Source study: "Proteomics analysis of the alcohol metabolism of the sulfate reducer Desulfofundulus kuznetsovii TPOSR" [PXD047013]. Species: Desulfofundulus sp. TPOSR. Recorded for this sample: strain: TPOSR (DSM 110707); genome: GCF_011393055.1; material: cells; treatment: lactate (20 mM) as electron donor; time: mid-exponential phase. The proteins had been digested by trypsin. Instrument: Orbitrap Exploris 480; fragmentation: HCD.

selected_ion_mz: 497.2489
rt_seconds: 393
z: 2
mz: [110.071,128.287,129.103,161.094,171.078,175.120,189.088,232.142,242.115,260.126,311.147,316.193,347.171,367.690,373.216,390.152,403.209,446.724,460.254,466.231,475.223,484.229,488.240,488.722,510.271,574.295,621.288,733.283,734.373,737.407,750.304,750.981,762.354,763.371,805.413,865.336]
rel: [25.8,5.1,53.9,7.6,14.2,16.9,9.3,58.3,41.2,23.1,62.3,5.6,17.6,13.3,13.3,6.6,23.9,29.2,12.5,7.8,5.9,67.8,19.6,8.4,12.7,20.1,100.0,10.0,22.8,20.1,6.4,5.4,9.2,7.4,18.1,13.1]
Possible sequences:
1) TSAIHHDGR (0.99)
Modified residues: none
Chemical formula: C40H64N16O14
Precursor mass error: +4.5 ppm
Explained intensity: 77%
Bonds covered: 8 of 8
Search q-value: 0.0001
Neutral mass: 992.483 Da
Order taken from the database: none
Peak annotations: y1 at 175.120, y2 at 232.142, y3 at 347.171, y4 at 484.229, y5 at 621.288, y5^2 at 311.147, y6 at 734.373, y6^2 at 367.690, y7 at 805.413, y7^2 at 403.209, y8^2 at 446.724, b2 at 189.088, b3 at 260.126, b4 at 373.216, b5 at 510.271, b7 at 762.354, b2-18 at 171.078, b3-18 at 242.115, a2 at 161.094, precursor-18^2 at 488.240, int. HHD at 390.152, immonium H at 110.071